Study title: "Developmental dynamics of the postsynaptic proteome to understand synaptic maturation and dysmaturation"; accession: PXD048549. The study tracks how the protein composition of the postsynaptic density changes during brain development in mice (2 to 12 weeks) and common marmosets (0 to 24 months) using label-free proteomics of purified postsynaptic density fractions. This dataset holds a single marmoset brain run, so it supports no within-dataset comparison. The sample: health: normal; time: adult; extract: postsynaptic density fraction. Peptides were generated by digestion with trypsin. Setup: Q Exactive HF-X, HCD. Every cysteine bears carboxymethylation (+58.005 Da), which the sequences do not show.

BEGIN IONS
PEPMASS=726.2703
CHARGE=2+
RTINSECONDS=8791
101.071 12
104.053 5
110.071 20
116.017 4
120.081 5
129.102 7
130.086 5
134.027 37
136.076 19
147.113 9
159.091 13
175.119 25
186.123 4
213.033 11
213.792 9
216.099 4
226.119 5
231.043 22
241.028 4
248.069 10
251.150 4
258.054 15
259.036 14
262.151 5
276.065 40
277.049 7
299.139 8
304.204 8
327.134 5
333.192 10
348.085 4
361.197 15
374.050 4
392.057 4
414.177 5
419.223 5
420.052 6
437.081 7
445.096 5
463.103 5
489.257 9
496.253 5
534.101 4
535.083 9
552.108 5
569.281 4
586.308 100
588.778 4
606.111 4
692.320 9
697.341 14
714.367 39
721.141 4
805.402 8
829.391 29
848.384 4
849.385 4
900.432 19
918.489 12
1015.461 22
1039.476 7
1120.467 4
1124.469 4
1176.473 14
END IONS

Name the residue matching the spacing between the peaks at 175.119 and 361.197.
The observed gap, 186.078, agrees with the residue mass of tryptophan (W), 186.079.

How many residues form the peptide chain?
A total of 11 residues.

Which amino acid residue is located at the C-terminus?
Arginine, written R.

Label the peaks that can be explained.
175.119 y1+, 361.197 y2+, 489.257 y3+, 586.308 y4+, 714.367 y5+, 829.391 y6+, 900.432 y7+, 1015.461 y8+, 1176.473 y9+, 276.065 b2+, 437.081 b3+, 552.108 b4+, 569.281 y4-NH3+, 697.341 y5-NH3+, 258.054 b2-H2O+, 259.036 b2-NH3+, 420.052 b3-NH3+, 534.101 b4-H2O+, 535.083 b4-NH3+, 606.111 b5-NH3+, 721.141 b6-NH3+, 134.027 a1+, 248.069 a2+, 226.119 int. QP, 277.049 int. CD, 348.085 int. CDA, 101.071 imm Q, 159.091 imm W

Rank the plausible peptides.
CNCDADQPQWR - near certain

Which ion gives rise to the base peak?
Assignment for m/z 586.308: y4+, i.e. the last 4 residues (PQWR), charge 1+.

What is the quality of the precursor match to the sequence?
The computed m/z is 726.2694; the error is therefore +1.3 ppm.